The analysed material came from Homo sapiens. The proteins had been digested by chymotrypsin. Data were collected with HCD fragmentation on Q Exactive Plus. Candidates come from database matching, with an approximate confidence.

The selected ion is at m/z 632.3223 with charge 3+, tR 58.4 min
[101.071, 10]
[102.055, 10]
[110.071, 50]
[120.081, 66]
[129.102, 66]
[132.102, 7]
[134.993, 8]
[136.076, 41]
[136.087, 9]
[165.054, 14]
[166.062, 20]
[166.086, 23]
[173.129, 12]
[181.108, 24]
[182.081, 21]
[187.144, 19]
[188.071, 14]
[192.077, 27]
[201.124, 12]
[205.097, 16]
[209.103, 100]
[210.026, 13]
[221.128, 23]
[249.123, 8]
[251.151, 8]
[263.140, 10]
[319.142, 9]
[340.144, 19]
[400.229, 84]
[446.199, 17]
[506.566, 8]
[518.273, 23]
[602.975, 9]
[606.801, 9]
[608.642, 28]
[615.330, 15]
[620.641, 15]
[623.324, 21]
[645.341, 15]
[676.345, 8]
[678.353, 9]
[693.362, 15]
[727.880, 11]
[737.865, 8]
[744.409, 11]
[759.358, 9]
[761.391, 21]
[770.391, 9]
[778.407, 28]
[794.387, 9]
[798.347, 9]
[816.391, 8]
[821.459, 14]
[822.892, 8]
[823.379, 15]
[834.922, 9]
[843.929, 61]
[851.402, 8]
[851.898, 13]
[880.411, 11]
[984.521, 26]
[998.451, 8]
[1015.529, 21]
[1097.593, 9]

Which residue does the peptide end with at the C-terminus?
Phenylalanine, written F.

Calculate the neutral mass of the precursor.
First m/z − 1.00728, then × 3: 1893.945 Da.

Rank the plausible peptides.
AHMTVEEIYKDRQKF - secure, 99%

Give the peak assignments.
  209.103 b2
  400.229 internal-KDR
  120.081 immonium F
  843.929 y13²⁺
  110.071 immonium H
  136.076 immonium Y
  608.642 y14³⁺
  778.407 y12²⁺
  984.521 y7
  181.108 a2
  166.086 y1
  340.144 b3
  693.362 y5
  821.459 y6
  173.129 internal-TV-CO
  201.124 internal-TV
  727.880 y11²⁺
  102.055 immonium E
  101.071 immonium Q
  834.922 y13-H2O²⁺
  678.353 y10²⁺
  798.347 b7
  1097.593 y8
  676.345 y5-NH3